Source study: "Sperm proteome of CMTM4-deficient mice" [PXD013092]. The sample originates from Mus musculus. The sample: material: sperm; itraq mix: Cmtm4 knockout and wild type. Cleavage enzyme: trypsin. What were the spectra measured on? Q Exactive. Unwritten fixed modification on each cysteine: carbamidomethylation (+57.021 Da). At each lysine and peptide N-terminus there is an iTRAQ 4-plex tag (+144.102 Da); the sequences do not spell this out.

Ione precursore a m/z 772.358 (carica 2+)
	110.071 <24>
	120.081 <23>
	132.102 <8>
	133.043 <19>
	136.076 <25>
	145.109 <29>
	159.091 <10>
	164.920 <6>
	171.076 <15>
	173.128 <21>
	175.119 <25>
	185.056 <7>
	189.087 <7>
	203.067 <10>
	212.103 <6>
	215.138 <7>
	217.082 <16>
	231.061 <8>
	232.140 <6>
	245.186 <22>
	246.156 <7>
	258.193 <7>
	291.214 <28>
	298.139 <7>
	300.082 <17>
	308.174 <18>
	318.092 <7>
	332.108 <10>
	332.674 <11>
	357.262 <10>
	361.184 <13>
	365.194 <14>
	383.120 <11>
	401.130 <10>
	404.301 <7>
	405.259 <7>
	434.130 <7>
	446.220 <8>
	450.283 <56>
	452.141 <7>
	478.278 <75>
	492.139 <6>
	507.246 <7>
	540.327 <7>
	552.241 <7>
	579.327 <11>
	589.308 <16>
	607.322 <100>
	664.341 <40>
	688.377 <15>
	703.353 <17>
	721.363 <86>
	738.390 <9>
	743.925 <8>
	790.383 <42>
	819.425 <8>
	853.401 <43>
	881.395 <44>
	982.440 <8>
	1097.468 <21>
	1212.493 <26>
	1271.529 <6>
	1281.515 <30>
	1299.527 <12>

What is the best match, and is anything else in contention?
YGLEGGCTDDSLL - 0.99

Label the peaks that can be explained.
132.102 is y1 | 245.186 is y2 | 308.174 is b1 | 365.194 is b2 | 478.278 is b3 | 607.322 is b4 | 664.341 is b5 | 721.363 is b6 | 881.395 is b7 | 982.440 is b8 | 1097.468 is b9 | 1212.493 is b10 | 1299.527 is b11 | 589.308 is b4-H2O | 703.353 is b6-H2O | 1281.515 is b11-H2O | 450.283 is a3 | 579.327 is a4 | 853.401 is a7 | 1271.529 is a11 | 185.056 is int DS-H2O | 189.087 is int TD-CO | 203.067 is int DS | 217.082 is int TD | 231.061 is int DD | 300.082 is int DDS-H2O | 318.092 is int DDS | 332.108 is int TDD | 492.139 is int CTDD | 133.043 is Imm-C(cam) | 136.076 is Imm-Y | 145.109 is cleaved tag

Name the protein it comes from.
Adiponectin receptor protein 1 (Adipor1, Q91VH1), residues 363 to 375.

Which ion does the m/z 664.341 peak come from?
The identity of the m/z 664.341 peak is b5: the first 5 residues (YGLEG), charge 1+.